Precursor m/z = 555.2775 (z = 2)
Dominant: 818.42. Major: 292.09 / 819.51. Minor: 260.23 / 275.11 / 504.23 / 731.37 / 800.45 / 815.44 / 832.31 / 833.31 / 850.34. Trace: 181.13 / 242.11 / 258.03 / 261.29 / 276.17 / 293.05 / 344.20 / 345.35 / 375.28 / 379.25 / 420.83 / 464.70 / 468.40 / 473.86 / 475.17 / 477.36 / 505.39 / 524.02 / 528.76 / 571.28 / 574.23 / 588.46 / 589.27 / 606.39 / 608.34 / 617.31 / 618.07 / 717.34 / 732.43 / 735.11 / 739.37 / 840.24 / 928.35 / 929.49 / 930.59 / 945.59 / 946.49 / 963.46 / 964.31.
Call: YQSNIEDIK
Posterior probability: 0.99
Modified residues: none
Molecular formula: C48H76N12O18
Mass error: +0.4 ppm
Matched intensity: 78%
Bonds covered: 8 of 8
Order taken from the database: none
Fragment annotation: 260.23 y2 | 275.11 b2-NH3 | 292.09 b2 | 375.28 y3 | 379.25 b3 | 464.70 y8-H2O++ | 473.86 y8++ | 504.23 y4 | 505.39 y4 13C | 606.39 b5 | 617.31 y5 | 731.37 y6 | 732.43 y6 13C | 800.45 y7-H2O | 818.42 y7 | 819.51 y7 13C | 832.31 b7-H2O | 850.34 b7 | 929.49 y8-NH3 | 930.59 y8-NH3 13C | 963.46 b8

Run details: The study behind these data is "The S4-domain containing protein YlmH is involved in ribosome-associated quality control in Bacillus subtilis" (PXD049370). The specimen is from Bacillus subtilis subsp. subtilis str. 168. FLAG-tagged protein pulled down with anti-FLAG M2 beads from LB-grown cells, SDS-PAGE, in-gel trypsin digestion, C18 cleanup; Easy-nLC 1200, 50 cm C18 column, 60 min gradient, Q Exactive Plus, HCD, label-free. The sample: strain: 168; material: cells; medium: LB; extract: anti-FLAG affinity pull-down, in-gel tryptic digest. Enzymatic digestion was performed using trypsin. Recorded on Q Exactive Plus. Fragment tolerance: 0.5 m/z.